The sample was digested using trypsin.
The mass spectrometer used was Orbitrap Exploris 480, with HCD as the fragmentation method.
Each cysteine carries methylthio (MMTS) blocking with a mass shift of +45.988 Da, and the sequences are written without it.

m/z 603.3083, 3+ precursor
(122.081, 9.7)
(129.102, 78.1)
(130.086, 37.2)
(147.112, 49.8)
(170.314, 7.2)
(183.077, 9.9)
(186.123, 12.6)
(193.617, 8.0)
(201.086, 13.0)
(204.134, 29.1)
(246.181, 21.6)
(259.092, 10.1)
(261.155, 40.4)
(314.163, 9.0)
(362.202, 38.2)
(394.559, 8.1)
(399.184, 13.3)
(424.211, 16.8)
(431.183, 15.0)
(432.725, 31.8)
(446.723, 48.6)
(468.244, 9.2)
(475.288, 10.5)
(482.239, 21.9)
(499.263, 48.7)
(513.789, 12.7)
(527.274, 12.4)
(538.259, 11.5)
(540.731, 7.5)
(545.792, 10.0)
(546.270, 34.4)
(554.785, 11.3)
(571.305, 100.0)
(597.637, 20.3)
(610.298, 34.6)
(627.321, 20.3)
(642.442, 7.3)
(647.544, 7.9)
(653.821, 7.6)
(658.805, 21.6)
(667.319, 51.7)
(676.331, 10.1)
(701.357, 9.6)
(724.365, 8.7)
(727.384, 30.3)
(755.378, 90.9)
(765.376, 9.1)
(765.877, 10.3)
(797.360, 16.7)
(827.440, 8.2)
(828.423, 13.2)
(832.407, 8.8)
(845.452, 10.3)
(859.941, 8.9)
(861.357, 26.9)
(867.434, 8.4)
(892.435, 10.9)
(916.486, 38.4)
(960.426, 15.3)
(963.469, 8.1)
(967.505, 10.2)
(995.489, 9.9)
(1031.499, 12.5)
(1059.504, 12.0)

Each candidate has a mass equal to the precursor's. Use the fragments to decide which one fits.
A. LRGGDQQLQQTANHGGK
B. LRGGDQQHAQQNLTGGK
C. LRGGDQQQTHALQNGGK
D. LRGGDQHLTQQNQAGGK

Best fit: B
The matched b and y ions number 8 for A, 19 for B, 8 for C and 6 for D.

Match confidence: very strong
Labelled peaks:
147.11  y1 +K
204.13  y2 +G
261.16  y3 +G
362.20  y4 +T
475.29  y5 +L
845.45  y8 +QQN
916.49  y9 +A
527.27  y10++ +H
499.26  b5
627.32  b6 +Q
314.16  b6++
755.38  b7 +Q
892.44  b8 +H
446.72  b8++
963.47  b9 +A
482.24  b9++
546.27  b10++ +Q
610.30  b11++ +Q
667.32  b12++ +N
129.10  y1-H2O
130.09  y1-NH3
186.12  y2-H2O
827.44  y8-H2O
828.42  y8-NH3
658.81  b12-NH3++
765.38  b14-H2O++
765.88  b14-NH3++
727.38  a7
597.64  p-NH3+++